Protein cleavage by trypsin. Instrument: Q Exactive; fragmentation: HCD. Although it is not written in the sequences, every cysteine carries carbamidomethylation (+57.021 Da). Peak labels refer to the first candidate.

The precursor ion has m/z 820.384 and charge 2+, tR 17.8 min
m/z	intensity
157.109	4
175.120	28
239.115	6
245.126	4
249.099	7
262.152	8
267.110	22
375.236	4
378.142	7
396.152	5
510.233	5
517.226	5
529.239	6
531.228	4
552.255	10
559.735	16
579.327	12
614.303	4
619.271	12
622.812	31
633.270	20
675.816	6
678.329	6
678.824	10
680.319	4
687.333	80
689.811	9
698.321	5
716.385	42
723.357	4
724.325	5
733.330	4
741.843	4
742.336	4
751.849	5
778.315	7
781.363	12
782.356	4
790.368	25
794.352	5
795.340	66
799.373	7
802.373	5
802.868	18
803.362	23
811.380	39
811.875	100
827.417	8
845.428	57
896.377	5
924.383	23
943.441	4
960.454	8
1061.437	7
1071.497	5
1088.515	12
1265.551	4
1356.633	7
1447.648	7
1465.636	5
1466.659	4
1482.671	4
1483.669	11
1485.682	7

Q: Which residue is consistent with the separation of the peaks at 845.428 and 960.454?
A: The separation is 115.026, consistent with aspartate (D) at residue mass 115.027.

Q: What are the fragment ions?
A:
ion	m/z
y1-H2O	157.11
y1	175.12
a2	239.12
y2-NH3	245.13
b2-H2O	249.10
y2	262.15
b2	267.11
y3	375.24
b3-H2O	378.14
b3	396.15
int ERQD	529.24
b8 2+	531.23
b4	552.26
b9 2+	559.74
y5	579.33
y10-NH3 2+	614.30
y10 2+	622.81
b10 2+	633.27
y11-H2O 2+	678.33
y11-NH3 2+	678.82
b5	680.32
y11 2+	687.33
b11 2+	689.81
y6	716.39
b12-H2O 2+	724.33
b12 2+	733.33
y12 2+	751.85
b6-NH3	778.32
b6	795.34
p-H2O 2+	811.38
p-NH3 2+	811.88
y7-H2O	827.42
y7	845.43
b7	924.38
y8	960.45
b8	1061.44
y9-NH3	1071.50
y9	1088.52
y11-NH3	1356.63
b12-H2O	1447.65
b12	1465.64
y12-NH3	1485.68

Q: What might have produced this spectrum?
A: HEERQDEHGFISR (99%)

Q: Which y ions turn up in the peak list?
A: y1, y2, y3, y5, y6, y7, y8, y9, y10, y11 and y12.

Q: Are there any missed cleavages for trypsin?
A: 1, after R4.